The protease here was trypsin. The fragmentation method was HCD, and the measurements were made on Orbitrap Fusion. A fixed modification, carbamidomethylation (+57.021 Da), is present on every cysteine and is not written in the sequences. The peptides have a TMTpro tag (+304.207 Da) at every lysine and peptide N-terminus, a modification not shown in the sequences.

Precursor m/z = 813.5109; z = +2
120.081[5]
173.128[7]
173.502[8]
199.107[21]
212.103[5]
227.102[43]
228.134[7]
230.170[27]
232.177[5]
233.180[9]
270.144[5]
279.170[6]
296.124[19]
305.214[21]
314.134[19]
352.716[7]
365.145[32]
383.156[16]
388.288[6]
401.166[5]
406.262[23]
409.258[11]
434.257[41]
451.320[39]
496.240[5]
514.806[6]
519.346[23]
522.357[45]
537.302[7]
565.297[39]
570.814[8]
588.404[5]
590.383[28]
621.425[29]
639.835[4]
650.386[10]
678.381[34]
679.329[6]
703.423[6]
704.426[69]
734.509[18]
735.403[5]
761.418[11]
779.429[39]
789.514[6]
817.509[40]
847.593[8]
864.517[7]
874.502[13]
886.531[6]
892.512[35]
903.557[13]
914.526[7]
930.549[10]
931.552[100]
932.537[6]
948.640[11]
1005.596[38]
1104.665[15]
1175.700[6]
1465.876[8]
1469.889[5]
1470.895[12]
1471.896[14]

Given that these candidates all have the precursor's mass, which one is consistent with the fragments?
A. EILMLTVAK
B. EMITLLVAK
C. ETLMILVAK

B; EMITLLVAK. Count of matched b and y ions: 7 for A, 14 for B and 11 for C.

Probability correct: 99%
Ion assignments: 451.320 y(1), 522.357 y(2), 621.425 y(3), 734.509 y(4), 847.593 y(5), 948.640 y(6), 434.257 b(1), 565.297 b(2), 678.381 b(3), 779.429 b(4), 892.512 b(5), 1005.596 b(6), 1104.665 b(7), 1175.700 b(8), 761.418 b(4)-H2O, 874.502 b(5)-H2O, 406.262 a(1), 537.302 a(2), 650.386 a(3), 864.517 a(5), 305.214 tag ion